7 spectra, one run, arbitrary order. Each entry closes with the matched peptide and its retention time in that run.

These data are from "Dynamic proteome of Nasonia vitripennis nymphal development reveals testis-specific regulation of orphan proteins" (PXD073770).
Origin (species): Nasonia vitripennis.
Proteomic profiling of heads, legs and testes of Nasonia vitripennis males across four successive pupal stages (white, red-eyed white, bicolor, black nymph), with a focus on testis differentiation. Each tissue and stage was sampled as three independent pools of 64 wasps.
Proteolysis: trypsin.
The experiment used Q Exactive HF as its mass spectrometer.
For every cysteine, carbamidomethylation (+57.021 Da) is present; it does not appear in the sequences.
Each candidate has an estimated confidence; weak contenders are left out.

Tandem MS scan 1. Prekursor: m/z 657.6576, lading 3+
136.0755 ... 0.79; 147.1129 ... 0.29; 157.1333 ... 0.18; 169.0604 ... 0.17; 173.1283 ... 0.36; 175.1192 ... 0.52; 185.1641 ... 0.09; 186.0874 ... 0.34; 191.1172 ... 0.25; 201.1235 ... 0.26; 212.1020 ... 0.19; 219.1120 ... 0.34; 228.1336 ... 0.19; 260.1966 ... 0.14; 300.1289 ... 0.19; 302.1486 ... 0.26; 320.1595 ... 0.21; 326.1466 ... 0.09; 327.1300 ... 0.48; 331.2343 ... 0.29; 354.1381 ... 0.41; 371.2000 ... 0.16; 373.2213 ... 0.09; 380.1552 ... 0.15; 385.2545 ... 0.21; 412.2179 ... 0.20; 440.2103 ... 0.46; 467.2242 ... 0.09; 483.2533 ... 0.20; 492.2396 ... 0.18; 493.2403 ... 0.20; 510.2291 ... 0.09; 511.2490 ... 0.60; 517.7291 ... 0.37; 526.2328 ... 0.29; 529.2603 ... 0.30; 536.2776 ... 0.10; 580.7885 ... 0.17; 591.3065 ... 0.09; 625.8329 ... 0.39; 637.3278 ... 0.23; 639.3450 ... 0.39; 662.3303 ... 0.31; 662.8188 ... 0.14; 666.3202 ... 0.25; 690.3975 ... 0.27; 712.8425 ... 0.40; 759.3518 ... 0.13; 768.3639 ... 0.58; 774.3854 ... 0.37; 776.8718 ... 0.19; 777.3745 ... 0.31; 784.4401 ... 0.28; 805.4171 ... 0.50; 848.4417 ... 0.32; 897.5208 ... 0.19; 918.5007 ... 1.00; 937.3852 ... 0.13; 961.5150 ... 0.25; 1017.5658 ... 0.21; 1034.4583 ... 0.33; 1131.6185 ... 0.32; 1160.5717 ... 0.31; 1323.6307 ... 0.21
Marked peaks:
  136.0755 imm(Y)
  175.1192 y1
  191.1172 a2
  219.1120 b2
  302.1486 b3-H2O
  320.1595 b3
  371.2000 y3-H2O
  467.2242 internal DTLH
  536.2776 y4
  580.7885 y10++
  637.3278 y5
  712.8425 y12++
  768.3639 y13-NH3++
  774.3854 y6
  776.8718 y13++
  1160.5717 y10
  1323.6307 y11
Top hit: FATVQTYGDTLHTFVDR
Certainty: 0.99
Probably mixed in: AIPGSTVFYPCDAVSTER, 3+, precursor 657.32. Ions: y4 492.2396, y5 591.3065, y7 777.3745, y9 1034.4583
Retention time: 67.4 min

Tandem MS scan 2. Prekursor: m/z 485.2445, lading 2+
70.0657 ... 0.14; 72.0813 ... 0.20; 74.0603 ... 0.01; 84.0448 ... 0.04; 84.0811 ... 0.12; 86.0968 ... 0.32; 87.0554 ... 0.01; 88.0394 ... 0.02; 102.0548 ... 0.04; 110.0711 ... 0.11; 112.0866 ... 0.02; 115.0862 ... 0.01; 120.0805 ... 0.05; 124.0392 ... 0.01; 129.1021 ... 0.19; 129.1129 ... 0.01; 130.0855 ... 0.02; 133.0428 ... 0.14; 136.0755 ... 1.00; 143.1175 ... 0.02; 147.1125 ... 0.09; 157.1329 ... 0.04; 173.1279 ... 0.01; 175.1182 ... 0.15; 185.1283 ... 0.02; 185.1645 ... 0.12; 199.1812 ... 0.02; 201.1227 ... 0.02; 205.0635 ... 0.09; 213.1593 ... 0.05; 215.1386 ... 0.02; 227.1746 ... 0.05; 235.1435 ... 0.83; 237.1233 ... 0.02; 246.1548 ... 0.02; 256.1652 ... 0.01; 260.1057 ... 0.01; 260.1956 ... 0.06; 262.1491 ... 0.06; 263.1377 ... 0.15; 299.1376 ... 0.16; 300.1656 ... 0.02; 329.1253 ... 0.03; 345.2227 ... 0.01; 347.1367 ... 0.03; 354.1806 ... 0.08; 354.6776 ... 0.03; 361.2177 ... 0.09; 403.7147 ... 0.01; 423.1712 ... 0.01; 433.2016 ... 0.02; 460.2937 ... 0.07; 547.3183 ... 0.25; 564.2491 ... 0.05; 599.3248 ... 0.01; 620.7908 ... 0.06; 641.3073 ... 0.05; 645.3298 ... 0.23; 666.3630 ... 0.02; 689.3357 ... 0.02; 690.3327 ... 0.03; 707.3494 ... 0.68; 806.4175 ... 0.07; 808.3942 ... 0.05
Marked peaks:
  72.0813 imm(V)
  112.0866 imm(R-NH3)
  129.1129 imm(R)
  133.0428 imm(C(cam))
  136.0755 imm(Y)
  175.1182 y1
  235.1435 a2
  260.1057 internal VC
  262.1491 y2
  263.1377 b2
  329.1253 internal VCS-H2O
  347.1367 internal VCS
  354.1806 y6++
  361.2177 y3
  403.7147 y7++
  423.1712 b3
  460.2937 y4
  547.3183 y5
  689.3357 y6-H2O
  690.3327 b6-H2O
  707.3494 y6
  806.4175 y7
Top hit: YVCSVVSR
Certainty: 0.99
Retention time: 25.5 min

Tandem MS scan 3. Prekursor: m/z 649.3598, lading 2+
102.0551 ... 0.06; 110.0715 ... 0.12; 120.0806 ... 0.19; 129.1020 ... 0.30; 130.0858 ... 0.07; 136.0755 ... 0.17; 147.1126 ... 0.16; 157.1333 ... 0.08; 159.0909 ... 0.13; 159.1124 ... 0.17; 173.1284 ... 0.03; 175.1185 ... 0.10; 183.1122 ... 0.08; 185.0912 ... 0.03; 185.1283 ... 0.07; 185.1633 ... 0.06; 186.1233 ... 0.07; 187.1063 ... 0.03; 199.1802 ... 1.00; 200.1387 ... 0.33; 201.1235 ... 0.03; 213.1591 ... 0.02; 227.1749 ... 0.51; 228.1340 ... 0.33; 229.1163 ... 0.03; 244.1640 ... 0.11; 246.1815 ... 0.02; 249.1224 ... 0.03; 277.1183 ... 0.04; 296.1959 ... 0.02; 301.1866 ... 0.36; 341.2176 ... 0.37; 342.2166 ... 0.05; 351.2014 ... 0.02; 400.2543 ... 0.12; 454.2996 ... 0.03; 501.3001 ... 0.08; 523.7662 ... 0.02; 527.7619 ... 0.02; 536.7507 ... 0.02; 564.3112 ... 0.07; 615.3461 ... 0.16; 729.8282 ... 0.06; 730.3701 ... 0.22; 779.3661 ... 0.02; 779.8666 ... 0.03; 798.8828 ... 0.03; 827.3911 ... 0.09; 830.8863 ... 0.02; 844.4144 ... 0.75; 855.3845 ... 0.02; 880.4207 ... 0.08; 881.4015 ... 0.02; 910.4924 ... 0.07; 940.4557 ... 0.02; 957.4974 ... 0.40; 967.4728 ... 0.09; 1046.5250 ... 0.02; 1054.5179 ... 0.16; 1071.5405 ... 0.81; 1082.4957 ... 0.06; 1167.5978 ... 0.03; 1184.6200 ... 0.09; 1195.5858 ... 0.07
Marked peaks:
  129.1020 y1-H2O
  130.0858 y1-NH3
  147.1126 y1
  173.1284 internal TV-CO
  183.1122 internal TV-H2O
  199.1802 a2
  200.1387 internal LN-CO
  201.1235 internal TV
  227.1749 b2
  228.1340 internal LN
  244.1640 y2
  301.1866 y3
  341.2176 b3
  400.2543 y4
  454.2996 b4
  501.3001 y5
  527.7619 y10-NH3++
  615.3461 y6
  730.3701 y7
  827.3911 y8-NH3
  844.4144 y8
  957.4974 y9
  1054.5179 y10-NH3
  1071.5405 y10
  1167.5978 y11-NH3
  1184.6200 y11
Top hit: ILNLNDNTVGPK
Certainty: 0.99
Retention time: 48.4 min

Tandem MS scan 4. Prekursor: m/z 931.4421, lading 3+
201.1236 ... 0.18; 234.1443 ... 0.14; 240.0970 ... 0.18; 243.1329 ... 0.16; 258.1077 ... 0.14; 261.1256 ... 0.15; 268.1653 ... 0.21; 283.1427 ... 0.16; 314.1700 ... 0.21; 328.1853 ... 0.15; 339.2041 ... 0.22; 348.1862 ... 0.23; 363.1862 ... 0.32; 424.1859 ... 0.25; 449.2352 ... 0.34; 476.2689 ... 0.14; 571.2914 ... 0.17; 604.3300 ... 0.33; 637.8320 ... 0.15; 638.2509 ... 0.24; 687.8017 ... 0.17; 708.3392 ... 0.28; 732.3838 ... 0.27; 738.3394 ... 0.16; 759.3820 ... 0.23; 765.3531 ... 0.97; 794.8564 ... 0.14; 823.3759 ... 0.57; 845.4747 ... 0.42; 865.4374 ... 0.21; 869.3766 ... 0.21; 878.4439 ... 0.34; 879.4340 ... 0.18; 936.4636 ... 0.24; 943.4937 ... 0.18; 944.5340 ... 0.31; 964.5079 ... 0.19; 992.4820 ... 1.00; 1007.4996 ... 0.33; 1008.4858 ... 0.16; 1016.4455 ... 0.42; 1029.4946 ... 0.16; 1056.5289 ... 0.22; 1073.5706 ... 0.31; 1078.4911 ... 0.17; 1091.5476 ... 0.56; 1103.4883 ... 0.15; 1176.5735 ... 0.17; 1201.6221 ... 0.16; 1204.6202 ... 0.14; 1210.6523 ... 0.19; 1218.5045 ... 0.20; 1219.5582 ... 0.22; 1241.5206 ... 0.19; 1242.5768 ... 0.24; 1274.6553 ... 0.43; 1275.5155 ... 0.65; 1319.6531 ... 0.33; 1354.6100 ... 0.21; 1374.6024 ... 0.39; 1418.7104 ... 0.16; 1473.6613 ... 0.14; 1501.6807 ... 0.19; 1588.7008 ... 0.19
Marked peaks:
  201.1236 a2
  234.1443 y2
  314.1700 internal VVD
  328.1853 internal VDL
  348.1862 y3
  449.2352 y4
  687.8017 b13++
  708.3392 y6
  738.3394 b7
  765.3531 y7
  794.8564 b15++
  869.3766 b8
  878.4439 y8
  992.4820 y9
  1016.4455 b9
  1091.5476 y10
  1103.4883 b10
  1204.6202 y11
  1218.5045 b11
  1275.5155 b12
  1319.6531 y12
  1374.6024 b13
  1418.7104 y13
  1473.6613 b14
  1588.7008 b15
Top hit: DLGVHSEMFSDGVVDLVNLGCVTNSK
Certainty: 0.99
Retention time: 84.8 min

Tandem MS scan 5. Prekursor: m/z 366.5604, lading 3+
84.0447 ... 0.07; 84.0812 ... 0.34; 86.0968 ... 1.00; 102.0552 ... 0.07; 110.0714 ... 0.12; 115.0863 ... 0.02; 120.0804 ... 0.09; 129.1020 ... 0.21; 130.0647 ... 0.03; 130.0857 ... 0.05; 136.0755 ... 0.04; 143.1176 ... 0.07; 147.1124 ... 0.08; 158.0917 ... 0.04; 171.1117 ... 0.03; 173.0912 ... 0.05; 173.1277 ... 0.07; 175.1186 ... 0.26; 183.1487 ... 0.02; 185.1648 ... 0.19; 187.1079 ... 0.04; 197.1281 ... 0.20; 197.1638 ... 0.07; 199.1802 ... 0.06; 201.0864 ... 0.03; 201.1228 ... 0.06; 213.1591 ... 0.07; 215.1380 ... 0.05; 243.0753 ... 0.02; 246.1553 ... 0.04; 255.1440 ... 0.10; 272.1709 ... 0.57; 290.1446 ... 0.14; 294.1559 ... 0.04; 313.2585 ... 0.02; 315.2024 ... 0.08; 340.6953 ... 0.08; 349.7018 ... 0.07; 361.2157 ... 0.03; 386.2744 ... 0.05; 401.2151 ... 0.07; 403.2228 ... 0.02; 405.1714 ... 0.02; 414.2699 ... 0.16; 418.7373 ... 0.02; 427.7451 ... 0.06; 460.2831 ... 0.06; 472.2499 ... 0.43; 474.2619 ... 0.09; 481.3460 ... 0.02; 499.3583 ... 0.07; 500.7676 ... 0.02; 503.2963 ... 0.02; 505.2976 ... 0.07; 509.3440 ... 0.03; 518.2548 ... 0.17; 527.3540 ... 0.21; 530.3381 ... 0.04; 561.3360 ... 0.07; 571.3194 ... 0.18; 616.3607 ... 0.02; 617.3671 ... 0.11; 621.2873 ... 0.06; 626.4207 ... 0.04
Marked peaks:
  84.0447 imm(E-H2O)
  84.0812 imm(K-NH3)
  86.0968 imm(L/I)
  102.0552 imm(E)
  143.1176 internal VA-CO
  158.0917 y1-NH3
  171.1117 internal VA
  173.0912 internal AE-CO
  175.1186 y1
  185.1648 internal VL-CO
  187.1079 internal VS
  201.0864 internal AE
  213.1591 internal VL
  255.1440 y2-NH3
  272.1709 y2
  315.2024 b3
  386.2744 a4
  401.2151 y3
  414.2699 b4
  472.2499 y4
  499.3583 a5
  509.3440 b5-H2O
  527.3540 b5
  571.3194 y5
  626.4207 b6
Top hit: KVSVLVAEPR
Certainty: 0.99
Retention time: 29.6 min

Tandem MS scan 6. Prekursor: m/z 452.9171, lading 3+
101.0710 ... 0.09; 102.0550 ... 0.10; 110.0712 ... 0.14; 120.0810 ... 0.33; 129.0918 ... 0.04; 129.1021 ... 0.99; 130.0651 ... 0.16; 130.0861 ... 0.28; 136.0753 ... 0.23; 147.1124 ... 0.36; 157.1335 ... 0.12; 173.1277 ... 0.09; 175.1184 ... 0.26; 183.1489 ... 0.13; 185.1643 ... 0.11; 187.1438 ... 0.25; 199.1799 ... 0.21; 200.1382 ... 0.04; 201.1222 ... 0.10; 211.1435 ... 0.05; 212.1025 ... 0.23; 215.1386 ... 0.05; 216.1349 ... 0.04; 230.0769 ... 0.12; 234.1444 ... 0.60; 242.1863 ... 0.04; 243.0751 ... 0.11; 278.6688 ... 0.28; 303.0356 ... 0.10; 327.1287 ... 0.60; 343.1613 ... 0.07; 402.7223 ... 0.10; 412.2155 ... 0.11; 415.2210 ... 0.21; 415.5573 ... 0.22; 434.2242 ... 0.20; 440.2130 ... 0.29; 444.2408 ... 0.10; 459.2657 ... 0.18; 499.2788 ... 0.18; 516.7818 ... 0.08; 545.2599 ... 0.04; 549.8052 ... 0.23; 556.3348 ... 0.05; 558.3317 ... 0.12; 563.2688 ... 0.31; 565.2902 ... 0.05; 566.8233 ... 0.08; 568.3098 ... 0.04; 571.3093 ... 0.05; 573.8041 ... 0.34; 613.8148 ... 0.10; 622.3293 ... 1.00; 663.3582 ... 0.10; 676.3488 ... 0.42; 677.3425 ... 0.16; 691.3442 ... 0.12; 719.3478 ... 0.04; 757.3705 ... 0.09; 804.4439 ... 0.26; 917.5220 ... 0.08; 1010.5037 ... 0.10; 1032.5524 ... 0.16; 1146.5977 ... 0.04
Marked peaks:
  102.0550 imm(E)
  129.1021 y1-H2O
  130.0861 y1-NH3
  147.1124 y1
  183.1489 a2
  211.1435 b2
  212.1025 internal PN
  216.1349 y2-H2O
  230.0769 internal ND
  234.1444 y2
  242.1863 internal IK
  327.1287 internal PND
  343.1613 internal NDI
  402.7223 y7++
  412.2155 a4
  415.2210 y11+++
  415.5573 y11+++ isotope
  434.2242 y4
  440.2130 b4
  459.2657 y8++
  516.7818 y9++
  545.2599 y5-H2O
  563.2688 y5
  565.2902 y10-NH3++
  568.3098 internal PNDIK
  573.8041 y10++
  613.8148 y11-NH3++
  622.3293 y11++
  676.3488 y6
  804.4439 y7
  917.5220 y8
  1032.5524 y9
  1146.5977 y10
Top hit: IPNDIKIEAESK
Certainty: 0.99
Retention time: 33.5 min

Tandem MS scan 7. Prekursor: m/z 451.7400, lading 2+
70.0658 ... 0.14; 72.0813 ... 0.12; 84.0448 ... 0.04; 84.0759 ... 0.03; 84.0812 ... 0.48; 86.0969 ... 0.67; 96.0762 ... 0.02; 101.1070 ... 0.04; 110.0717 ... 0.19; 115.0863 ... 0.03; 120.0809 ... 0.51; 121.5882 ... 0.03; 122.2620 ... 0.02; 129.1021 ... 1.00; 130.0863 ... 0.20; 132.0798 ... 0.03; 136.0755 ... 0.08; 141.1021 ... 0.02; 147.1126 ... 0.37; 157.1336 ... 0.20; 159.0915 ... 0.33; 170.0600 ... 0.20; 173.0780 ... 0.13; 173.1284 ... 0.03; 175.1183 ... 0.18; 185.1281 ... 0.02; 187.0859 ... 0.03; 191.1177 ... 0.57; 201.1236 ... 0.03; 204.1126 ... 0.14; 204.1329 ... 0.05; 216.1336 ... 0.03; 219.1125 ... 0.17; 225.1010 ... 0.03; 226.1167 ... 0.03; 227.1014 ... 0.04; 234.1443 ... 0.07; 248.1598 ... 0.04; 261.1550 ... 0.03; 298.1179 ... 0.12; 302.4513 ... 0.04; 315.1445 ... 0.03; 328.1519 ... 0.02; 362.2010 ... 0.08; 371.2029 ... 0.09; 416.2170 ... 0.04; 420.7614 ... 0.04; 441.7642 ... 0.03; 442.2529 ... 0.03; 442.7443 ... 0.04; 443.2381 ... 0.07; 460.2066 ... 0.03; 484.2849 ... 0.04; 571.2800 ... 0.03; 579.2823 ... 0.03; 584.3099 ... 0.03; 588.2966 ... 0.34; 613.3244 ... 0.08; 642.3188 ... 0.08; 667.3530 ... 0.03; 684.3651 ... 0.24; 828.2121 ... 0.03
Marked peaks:
  84.0448 imm(E-H2O)
  84.0812 imm(K-NH3)
  86.0969 imm(L/I)
  101.1070 imm(K)
  110.0717 imm(H)
  120.0809 imm(F)
  129.1021 y1-H2O
  130.0863 y1-NH3
  147.1126 y1
  191.1177 a2
  216.1336 y2-H2O
  219.1125 b2
  234.1443 y2
  371.2029 y3
  416.2170 y7++
  484.2849 y4
  613.3244 y5
  684.3651 y6
Top hit: AFAELHSK
Certainty: 0.99
Retention time: 18.6 min